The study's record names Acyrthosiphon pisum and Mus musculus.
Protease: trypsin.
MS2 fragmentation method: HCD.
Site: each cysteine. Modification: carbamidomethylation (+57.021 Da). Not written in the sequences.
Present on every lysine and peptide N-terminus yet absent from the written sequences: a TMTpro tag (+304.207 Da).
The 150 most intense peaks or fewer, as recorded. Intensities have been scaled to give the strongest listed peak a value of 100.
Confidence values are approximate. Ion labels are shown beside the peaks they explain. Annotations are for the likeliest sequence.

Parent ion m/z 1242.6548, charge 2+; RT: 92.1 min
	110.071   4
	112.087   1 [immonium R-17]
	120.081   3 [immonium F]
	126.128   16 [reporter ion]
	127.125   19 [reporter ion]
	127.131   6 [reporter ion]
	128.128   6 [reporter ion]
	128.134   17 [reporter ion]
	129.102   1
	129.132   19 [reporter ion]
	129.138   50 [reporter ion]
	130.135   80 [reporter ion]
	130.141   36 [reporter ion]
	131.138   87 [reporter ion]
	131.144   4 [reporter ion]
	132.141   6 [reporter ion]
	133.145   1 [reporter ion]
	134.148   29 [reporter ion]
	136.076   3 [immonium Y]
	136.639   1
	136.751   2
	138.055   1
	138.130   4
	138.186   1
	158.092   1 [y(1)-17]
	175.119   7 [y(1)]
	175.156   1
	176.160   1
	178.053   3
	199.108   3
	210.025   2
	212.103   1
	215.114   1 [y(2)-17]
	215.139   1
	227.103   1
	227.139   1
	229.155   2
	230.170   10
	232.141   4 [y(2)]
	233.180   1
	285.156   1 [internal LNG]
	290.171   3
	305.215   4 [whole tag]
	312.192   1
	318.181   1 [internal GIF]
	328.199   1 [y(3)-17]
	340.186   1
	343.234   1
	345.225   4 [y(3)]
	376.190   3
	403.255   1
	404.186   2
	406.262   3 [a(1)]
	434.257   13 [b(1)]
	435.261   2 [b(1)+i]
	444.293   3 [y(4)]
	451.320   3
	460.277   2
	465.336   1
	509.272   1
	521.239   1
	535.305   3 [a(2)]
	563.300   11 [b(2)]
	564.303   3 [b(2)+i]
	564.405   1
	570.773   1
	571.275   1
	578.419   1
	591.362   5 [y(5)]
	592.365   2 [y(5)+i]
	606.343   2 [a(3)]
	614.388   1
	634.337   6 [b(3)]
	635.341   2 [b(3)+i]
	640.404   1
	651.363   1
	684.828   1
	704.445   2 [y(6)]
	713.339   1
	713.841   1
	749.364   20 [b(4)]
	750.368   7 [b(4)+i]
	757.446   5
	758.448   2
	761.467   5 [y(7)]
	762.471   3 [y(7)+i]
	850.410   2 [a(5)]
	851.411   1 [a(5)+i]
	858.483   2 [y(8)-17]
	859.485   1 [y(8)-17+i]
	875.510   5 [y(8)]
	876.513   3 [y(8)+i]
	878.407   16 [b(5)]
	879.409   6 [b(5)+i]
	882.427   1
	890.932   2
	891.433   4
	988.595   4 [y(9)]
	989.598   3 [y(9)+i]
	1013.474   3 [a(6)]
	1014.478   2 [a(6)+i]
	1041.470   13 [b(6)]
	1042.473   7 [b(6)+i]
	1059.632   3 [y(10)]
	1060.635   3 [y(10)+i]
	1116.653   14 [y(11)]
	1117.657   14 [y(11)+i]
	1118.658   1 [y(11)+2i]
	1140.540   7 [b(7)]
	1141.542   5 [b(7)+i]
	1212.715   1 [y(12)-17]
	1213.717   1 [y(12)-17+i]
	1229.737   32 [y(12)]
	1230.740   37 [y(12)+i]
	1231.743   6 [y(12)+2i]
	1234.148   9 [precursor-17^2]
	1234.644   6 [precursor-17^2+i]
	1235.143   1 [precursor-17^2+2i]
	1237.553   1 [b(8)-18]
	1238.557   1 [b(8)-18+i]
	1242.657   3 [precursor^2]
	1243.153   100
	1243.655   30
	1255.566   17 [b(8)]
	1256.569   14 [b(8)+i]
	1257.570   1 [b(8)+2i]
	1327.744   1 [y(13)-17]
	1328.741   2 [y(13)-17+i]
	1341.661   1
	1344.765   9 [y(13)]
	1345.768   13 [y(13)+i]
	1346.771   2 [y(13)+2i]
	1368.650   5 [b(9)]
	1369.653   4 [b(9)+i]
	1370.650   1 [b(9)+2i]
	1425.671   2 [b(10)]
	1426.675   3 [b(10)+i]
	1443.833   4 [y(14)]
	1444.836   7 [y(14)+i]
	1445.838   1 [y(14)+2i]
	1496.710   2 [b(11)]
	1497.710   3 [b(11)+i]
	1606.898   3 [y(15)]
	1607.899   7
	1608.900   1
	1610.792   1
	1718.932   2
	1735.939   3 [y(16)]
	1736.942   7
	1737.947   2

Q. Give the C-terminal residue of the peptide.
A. Arginine (R)

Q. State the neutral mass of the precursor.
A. Take the m/z, subtract 1.00728, multiply what remains by 2, and you get 2483.295 Da.

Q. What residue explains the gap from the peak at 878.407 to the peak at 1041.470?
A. With a residue mass of 163.063, tyrosine (Y) matches the gap of 163.063.

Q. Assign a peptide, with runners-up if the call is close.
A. EEADEYVDIGALNGIFVLGR, very high

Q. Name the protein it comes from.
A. ATP-citrate synthase (Acly, Q91V92, Mus musculus), residues 1036 to 1055.